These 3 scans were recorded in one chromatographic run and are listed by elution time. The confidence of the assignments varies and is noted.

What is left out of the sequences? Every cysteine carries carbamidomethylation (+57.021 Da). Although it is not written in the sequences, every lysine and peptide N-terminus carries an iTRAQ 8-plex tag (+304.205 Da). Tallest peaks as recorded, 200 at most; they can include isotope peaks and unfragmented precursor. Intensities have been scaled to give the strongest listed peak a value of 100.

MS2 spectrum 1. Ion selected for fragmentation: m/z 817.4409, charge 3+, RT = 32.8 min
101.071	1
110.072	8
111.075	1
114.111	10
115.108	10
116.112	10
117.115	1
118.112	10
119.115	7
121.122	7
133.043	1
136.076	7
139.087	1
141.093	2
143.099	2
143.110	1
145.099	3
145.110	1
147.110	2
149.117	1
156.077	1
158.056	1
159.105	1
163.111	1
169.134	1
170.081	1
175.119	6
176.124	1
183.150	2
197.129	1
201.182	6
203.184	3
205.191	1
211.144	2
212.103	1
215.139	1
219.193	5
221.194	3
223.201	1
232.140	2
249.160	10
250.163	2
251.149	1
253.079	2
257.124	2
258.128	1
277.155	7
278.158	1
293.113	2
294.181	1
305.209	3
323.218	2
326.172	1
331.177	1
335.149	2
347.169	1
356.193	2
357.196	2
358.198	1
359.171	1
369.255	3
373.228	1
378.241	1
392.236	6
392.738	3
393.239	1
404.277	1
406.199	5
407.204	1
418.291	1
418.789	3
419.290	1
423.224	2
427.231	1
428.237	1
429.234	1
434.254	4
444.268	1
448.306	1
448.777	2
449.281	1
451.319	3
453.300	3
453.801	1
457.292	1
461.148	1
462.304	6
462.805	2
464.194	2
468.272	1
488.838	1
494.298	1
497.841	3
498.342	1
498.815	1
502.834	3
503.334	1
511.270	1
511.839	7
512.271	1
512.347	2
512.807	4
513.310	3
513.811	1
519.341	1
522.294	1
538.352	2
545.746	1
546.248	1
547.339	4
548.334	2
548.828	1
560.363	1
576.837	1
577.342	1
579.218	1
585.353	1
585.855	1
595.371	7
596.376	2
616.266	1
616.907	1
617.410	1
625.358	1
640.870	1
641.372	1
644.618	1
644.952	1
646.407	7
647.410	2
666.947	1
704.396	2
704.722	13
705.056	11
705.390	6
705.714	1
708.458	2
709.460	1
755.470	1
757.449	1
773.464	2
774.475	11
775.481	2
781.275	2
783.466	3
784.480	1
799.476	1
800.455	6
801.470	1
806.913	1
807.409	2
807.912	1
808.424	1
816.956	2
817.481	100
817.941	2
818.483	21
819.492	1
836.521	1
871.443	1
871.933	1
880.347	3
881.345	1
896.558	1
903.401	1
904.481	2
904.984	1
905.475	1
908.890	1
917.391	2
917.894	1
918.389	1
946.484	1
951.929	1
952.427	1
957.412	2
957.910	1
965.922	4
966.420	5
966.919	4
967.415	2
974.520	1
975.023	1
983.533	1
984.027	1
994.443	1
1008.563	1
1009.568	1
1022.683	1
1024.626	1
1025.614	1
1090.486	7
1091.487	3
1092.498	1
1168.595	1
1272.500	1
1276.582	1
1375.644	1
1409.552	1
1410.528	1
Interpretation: EIVHLQAGQCGN[+0.9840]QIGSK with an M+2 precursor
Conf.: 0.80
Fragment assignments: [(451.319, "y1"), (538.352, "y2"), (595.371, "y3"), (708.458, "y4"), (836.521, "y5"), (1008.563, "y7"), (1168.595, "y8"), (434.254, "b1"), (547.339, "b2"), (646.407, "b3"), (783.466, "b4"), (392.236, "b4²⁺"), (896.558, "b5"), (448.777, "b5²⁺"), (1024.626, "b6"), (512.807, "b6²⁺"), (548.334, "b7²⁺"), (576.837, "b8²⁺"), (640.870, "b9²⁺"), (806.913, "b12²⁺"), (519.341, "a2"), (755.470, "a4"), (257.124, "internal-QAG"), (461.148, "internal-QCGN[+0.9840]"), (101.071, "immonium Q"), (110.072, "immonium H"), (133.043, "immonium C(cam)"), (114.111, "tag reporter"), (115.108, "tag reporter"), (116.112, "tag reporter"), (117.115, "tag reporter"), (118.112, "tag reporter"), (119.115, "tag reporter"), (121.122, "tag reporter"), (111.075, "immonium H 13C"), (392.738, "b4²⁺ 13C"), (393.239, "b4²⁺ 13C2"), (449.281, "b5²⁺ 13C"), (513.310, "b6²⁺ 13C"), (513.811, "b6²⁺ 13C2"), (577.342, "b8²⁺ 13C"), (596.376, "y3 13C"), (641.372, "b9²⁺ 13C"), (647.410, "b3 13C"), (709.460, "y4 13C"), (807.409, "b12²⁺ 13C"), (807.912, "b12²⁺ 13C2"), (1009.568, "y7 13C")]

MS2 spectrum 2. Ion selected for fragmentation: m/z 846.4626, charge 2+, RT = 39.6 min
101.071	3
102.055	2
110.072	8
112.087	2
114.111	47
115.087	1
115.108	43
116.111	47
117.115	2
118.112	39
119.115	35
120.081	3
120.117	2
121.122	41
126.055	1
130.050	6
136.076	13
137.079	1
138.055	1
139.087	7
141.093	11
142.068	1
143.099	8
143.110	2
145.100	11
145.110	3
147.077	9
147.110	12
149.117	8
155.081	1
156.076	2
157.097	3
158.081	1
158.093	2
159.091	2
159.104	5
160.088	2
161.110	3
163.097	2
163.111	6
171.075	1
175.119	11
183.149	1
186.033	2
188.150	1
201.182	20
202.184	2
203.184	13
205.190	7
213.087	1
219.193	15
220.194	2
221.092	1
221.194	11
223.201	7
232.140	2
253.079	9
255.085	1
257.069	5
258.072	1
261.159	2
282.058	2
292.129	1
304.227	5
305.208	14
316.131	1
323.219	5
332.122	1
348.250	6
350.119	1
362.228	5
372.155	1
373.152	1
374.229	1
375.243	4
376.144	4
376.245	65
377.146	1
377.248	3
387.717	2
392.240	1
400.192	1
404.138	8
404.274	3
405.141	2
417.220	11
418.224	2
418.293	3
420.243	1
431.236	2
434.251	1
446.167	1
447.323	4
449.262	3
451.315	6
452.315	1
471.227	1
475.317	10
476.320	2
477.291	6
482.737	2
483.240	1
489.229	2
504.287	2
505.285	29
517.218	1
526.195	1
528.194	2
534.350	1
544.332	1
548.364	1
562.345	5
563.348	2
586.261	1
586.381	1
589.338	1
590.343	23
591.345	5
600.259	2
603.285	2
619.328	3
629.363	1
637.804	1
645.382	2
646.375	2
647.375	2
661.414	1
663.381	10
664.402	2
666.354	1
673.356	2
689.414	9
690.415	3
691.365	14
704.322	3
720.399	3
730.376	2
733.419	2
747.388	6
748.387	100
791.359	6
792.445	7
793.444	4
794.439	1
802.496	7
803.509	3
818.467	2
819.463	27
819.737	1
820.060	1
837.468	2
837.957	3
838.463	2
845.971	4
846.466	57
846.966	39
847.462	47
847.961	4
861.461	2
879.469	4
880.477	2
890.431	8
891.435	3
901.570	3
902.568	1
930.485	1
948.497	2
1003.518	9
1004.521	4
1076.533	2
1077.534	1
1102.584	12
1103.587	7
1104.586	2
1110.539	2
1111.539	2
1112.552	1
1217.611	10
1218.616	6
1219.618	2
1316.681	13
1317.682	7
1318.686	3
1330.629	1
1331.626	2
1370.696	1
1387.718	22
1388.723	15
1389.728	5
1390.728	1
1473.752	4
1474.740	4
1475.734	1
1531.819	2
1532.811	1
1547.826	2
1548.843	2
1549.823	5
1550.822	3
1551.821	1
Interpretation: AVDVIVSTGEGQGR
Conf.: 0.99
Elemental formula: C64[13C]7H122N21[15N]O25 | Matched intensity: 51% | Bonds covered: 11 of 13 | Protein's organism: Penaeus vannamei
Fragment assignments: [(175.119, "y1"), (232.140, "y2"), (417.220, "y4"), (603.285, "y6"), (704.322, "y7"), (791.359, "y8"), (890.431, "y9"), (1003.518, "y10"), (1102.584, "y11"), (1217.611, "y12"), (1316.681, "y13"), (376.245, "b1"), (475.317, "b2"), (590.343, "b3"), (689.414, "b4"), (802.496, "b5"), (901.570, "b6"), (158.093, "y1-NH3"), (400.192, "y4-NH3"), (586.261, "y6-NH3"), (348.250, "a1"), (447.323, "a2"), (562.345, "a3"), (661.414, "a4"), (837.468, "precursor-H2O²⁺"), (837.957, "precursor-NH3²⁺"), (846.466, "precursor²⁺"), (101.071, "immonium Q"), (102.055, "immonium E"), (112.087, "immonium R-NH3"), (114.111, "tag reporter"), (115.108, "tag reporter"), (116.111, "tag reporter"), (117.115, "tag reporter"), (118.112, "tag reporter"), (119.115, "tag reporter"), (120.117, "tag reporter"), (121.122, "tag reporter"), (377.248, "b1 13C"), (418.224, "y4 13C"), (476.320, "b2 13C"), (563.348, "a3 13C"), (591.345, "b3 13C"), (690.415, "b4 13C"), (838.463, "precursor-NH3²⁺ 13C"), (846.966, "precursor²⁺ 13C"), (847.462, "precursor²⁺ 13C2"), (847.961, "precursor²⁺ 13C3"), (891.435, "y9 13C"), (902.568, "b6 13C"), (1004.521, "y10 13C"), (1103.587, "y11 13C"), (1104.586, "y11 13C2"), (1218.616, "y12 13C"), (1219.618, "y12 13C2"), (1317.682, "y13 13C"), (1318.686, "y13 13C2")]

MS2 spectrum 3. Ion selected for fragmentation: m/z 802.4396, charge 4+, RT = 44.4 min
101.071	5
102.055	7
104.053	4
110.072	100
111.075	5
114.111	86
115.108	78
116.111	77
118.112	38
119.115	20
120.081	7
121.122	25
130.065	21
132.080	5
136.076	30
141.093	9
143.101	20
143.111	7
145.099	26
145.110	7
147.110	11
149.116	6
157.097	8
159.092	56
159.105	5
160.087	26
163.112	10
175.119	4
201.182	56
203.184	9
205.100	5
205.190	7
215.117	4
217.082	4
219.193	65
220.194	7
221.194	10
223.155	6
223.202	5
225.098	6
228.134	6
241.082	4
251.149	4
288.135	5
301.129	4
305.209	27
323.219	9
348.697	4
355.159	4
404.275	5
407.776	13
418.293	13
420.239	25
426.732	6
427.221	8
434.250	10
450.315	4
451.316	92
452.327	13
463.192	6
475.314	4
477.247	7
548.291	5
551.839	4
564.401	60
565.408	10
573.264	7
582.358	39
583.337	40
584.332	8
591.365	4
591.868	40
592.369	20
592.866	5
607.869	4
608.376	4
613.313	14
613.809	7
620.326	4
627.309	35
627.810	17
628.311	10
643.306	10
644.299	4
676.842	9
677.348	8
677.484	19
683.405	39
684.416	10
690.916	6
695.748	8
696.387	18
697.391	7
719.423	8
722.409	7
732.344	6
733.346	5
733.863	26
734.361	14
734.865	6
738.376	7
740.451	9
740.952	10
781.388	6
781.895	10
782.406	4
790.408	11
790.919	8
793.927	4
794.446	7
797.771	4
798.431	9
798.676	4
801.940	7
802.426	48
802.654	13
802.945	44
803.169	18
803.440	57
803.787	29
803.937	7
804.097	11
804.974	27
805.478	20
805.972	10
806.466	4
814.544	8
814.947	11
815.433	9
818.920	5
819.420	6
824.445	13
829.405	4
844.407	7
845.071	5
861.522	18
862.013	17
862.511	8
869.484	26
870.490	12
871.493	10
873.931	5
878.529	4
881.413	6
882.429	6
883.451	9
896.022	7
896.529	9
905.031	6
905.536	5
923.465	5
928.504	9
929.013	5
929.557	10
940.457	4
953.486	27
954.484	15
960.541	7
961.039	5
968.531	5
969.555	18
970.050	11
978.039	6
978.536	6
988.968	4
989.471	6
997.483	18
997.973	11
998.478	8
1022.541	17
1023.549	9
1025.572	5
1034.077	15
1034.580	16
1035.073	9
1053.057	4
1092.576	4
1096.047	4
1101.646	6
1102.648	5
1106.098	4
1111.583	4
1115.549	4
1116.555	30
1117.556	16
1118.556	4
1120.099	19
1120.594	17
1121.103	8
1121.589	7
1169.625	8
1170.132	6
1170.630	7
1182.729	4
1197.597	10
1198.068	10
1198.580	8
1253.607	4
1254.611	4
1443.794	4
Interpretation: LGSTSKPTVELSEEN[+0.9840]GVWTMK
Conf.: 0.90
Elemental formula: C120[13C]21H232N33[15N]3O45S | Matched intensity: 36% | Bonds covered: 16 of 20 | Protein's organism: Penaeus vannamei
Fragment assignments: [(451.316, "y1"), (582.358, "y2"), (683.405, "y3"), (869.484, "y4"), (1025.572, "y6"), (418.293, "b1"), (475.314, "b2"), (1182.729, "b6"), (591.868, "b6²⁺"), (690.916, "b8²⁺"), (740.451, "b9²⁺"), (804.974, "b10²⁺"), (861.522, "b11²⁺"), (905.031, "b12²⁺"), (969.555, "b13²⁺"), (1034.077, "b14²⁺"), (1120.099, "b16²⁺"), (1169.625, "b17²⁺"), (426.732, "y4-NH3²⁺"), (896.022, "b12-H2O²⁺"), (960.541, "b13-H2O²⁺"), (1111.583, "b16-NH3²⁺"), (427.221, "internal-PTVE"), (102.055, "immonium E"), (104.053, "immonium M"), (159.092, "immonium W"), (114.111, "tag reporter"), (115.108, "tag reporter"), (116.111, "tag reporter"), (118.112, "tag reporter"), (119.115, "tag reporter"), (121.122, "tag reporter"), (592.369, "b6²⁺ 13C"), (592.866, "b6²⁺ 13C2"), (740.952, "b9²⁺ 13C"), (805.478, "b10²⁺ 13C"), (805.972, "b10²⁺ 13C2"), (870.490, "y4 13C"), (871.493, "y4 13C2"), (896.529, "b12-H2O²⁺ 13C"), (905.536, "b12²⁺ 13C"), (961.039, "b13-H2O²⁺ 13C"), (970.050, "b13²⁺ 13C"), (1034.580, "b14²⁺ 13C"), (1035.073, "b14²⁺ 13C2"), (1120.594, "b16²⁺ 13C"), (1121.103, "b16²⁺ 13C2"), (1170.132, "b17²⁺ 13C"), (1170.630, "b17²⁺ 13C2")]

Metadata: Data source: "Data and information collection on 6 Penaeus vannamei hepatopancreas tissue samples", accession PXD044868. Sample origin: Penaeus vannamei. Conditions of this sample: material: hepatopancreas; treatment: white spot syndrome virus infection; time: 12 h post infection. Digestion of the proteins employed trypsin. The mass spectrometer was Q Exactive HF.